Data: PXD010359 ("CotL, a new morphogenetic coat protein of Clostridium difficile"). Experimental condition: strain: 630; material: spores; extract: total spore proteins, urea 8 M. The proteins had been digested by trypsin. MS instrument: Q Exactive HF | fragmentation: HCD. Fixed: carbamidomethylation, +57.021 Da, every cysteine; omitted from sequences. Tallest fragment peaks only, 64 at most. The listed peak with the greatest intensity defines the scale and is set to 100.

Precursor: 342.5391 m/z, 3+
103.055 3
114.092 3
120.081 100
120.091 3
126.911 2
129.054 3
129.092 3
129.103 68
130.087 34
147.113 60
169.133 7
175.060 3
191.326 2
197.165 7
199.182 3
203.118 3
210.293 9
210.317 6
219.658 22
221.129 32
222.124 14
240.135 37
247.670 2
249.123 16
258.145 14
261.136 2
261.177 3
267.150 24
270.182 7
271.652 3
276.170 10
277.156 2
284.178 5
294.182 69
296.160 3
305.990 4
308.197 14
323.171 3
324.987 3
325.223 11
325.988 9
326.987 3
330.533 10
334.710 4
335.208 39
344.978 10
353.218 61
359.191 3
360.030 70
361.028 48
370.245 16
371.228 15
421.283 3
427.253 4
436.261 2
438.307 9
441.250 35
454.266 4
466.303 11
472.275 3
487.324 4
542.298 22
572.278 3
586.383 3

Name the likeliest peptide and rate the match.
EKLITFFK
Chance of being right: 0.99
Also possible: none

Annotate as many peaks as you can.
120.081 imm. F | 294.182 y2 | 129.103 y1-H2O | 353.218 b3-H2O | 147.113 y1 | 240.135 b2-H2O | 441.250 y3 | 130.087 y1-NH3 | 221.129 y3++ | 542.298 y4 | 249.123 int. TF | 371.228 b3 | 258.145 b2 | 466.303 b4-H2O | 276.170 y2-H2O | 284.178 b5-H2O++ | 271.652 y4++ | 277.156 y2-NH3

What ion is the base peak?
Peak m/z 120.081 -> imm. F: the immonium ion of phenylalanine.